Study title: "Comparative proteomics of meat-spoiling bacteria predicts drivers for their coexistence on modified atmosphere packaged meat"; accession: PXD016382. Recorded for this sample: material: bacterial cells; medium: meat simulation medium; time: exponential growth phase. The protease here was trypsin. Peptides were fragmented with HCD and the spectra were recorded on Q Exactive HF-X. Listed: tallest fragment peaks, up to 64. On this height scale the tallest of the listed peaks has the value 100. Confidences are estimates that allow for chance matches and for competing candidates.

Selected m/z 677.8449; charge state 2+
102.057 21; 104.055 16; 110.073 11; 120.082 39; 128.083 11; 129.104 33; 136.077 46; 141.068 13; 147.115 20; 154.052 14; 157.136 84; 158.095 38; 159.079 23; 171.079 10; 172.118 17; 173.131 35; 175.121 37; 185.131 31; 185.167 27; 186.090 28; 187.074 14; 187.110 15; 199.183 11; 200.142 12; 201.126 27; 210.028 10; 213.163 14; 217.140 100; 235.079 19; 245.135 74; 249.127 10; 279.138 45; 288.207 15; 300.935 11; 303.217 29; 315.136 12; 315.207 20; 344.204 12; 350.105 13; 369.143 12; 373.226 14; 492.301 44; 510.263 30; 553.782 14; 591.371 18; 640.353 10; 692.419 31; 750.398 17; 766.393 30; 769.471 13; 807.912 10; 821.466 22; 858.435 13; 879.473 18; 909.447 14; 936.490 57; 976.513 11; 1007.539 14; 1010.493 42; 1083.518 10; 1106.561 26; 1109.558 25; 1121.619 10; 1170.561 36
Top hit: AISM[Oxidation]DETVGFIR
Conf.: 0.99
Close rivals: none found
Elemental formula: C58H95N15O20S
Calculated mass: 1353.6599 Da
Error: +11.4 ppm
Share of listed intensity explained: 35%
Backbone bonds with an ion: 9 of 11
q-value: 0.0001
Measured neutral mass: 1353.675 Da
Order not shown by the fragments: A1-I2, G9-F10
Fragment ions: 175.121 (y1); 288.207 (y2); 492.301 (y4); 591.371 (y5); 692.419 (y6); 821.466 (y7); 936.490 (y8); 1083.518 (y9); 1170.561 (y10); 185.131 (b2); 158.095 (y1-NH3); 1106.561 (y10-CH4SO); 157.136 (a2); 350.105 (int. SM[Oxidation]D); 102.057 (imm. E); 104.055 (imm. M); 120.082 (imm. F)
Probably co-isolated: MLVTNDAVSFEK (2+), giving 147.115 (y1); 245.135 (b2); 344.204 (b3); 510.263 (y4); 909.447 (y8); 1010.493 (y9); 1109.558 (y10)